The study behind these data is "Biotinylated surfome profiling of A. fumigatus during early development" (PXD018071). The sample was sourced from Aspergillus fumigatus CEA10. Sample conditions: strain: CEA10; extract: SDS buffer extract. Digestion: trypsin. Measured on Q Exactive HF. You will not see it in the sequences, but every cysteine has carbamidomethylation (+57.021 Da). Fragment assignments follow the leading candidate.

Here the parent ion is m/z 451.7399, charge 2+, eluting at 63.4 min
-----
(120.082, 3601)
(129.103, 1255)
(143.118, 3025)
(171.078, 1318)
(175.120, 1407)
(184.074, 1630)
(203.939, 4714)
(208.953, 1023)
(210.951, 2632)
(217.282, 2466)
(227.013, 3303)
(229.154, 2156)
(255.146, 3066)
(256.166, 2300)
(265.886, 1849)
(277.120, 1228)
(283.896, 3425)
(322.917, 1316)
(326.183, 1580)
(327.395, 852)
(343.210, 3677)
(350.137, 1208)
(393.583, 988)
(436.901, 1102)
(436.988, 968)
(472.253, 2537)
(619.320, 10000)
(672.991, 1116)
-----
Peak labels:
m/z 175.120: y1
m/z 343.210: y3
m/z 472.253: y4
m/z 619.320: y5
m/z 171.078: b2
m/z 255.146: y2-NH3
m/z 326.183: y3-NH3
m/z 256.166: a3
m/z 277.120: int(FE)
m/z 120.082: imm. F
Match: [Acetyl]-AGIFEAPR, 99%
Intensity explained: 47%; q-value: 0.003; Source protein: T-complex protein 1 subunit alpha (CCT1, A0A229WIQ4); Position in protein: 2-9; Species: Aspergillus fumigatus; Precursor neutral mass: 901.465 Da; Residues whose order the peaks leave open: A1-G2, A6-P7